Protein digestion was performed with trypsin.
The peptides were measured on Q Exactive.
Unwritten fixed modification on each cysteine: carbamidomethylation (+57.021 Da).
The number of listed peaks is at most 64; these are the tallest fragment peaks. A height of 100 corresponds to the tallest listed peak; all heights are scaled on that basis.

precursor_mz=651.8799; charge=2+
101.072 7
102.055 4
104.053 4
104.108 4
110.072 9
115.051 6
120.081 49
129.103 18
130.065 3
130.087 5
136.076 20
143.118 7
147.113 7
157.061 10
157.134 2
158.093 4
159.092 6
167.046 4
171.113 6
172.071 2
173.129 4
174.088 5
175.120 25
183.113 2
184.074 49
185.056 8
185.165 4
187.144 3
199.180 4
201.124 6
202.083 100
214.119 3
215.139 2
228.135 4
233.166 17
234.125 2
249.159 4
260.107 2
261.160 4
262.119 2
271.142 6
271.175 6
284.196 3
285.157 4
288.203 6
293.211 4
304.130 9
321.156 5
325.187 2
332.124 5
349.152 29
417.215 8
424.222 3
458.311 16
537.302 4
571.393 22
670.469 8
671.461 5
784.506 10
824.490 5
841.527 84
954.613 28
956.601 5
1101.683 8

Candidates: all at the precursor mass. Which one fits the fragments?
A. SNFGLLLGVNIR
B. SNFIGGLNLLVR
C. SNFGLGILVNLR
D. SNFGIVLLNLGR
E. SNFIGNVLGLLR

E, sequence SNFIGNVLGLLR.

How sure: near certain
Peak assignments:
y1	175.120
y2	288.203
y4	458.311
y5	571.393
y6	670.469
y7	784.506
y8	841.527
y9	954.613
y10	1101.683
b2	202.083
b3	349.152
y1-NH3	158.093
y2-NH3	271.175
b2-H2O	184.074
b2-NH3	185.056
b3-NH3	332.124
a2	174.088
a3	321.156
int IG-CO	143.118
int IG	171.113
int GN	172.071
int NV	214.119
int FI-CO	233.166
int NF-CO	234.125
int FI	261.160
int NF	262.119
int GNV	271.142
int LGL	284.196
int IGN	285.157
imm F	120.081